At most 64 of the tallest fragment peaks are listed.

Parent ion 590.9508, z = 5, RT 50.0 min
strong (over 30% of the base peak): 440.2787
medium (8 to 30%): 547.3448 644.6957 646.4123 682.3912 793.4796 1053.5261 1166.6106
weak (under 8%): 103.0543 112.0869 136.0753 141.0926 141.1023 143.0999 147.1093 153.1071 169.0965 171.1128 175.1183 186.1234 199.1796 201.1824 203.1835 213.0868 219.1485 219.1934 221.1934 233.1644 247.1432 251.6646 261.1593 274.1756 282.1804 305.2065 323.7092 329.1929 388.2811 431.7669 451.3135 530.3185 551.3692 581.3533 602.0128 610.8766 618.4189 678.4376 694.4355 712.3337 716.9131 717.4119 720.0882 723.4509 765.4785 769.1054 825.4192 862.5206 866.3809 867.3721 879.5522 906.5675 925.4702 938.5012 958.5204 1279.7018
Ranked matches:
1. K[iTRAQ8plex]NVFIIGATNRPDIIDPAILRPGR - likely, 75%
2. [iTRAQ8plex]-KNVFIIGATNRPDIIDPAILRPGR - unlikely, 20%
Neutral mass: 2949.718 Da
Peak identities for the first candidate: 112.0869 immonium R-NH3 | 141.1023 internal-PA-CO | 169.0965 internal-PA | 171.1128 internal-IG | 175.1183 y1 | 213.0868 internal-PD | 219.1485 internal-VF-CO | 233.1644 internal-FI-CO | 247.1432 internal-VF | 261.1593 internal-FI | 274.1756 b2++ | 282.1804 internal-PAI | 323.7092 b3++ | 329.1929 y3 | 431.7669 y8-NH3++ | 440.2787 y8++ | 530.3185 y14+++ | 547.3448 b2 | 581.3533 y5-NH3 | 602.0128 y16+++ | 610.8766 y11++ | 618.4189 a3 | 644.6957 y18+++ | 646.4123 b3 | 682.3912 y19+++ | 694.4355 y6-NH3 | 716.9131 y13++ | 717.4119 y13++ iso1 | 720.0882 y20+++ | 765.4785 y7-NH3 | 769.1054 y21+++ | 793.4796 b4 | 862.5206 y8-NH3 | 879.5522 y8 | 906.5675 b5

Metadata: The digest was prepared with trypsin. The data come from Q Exactive.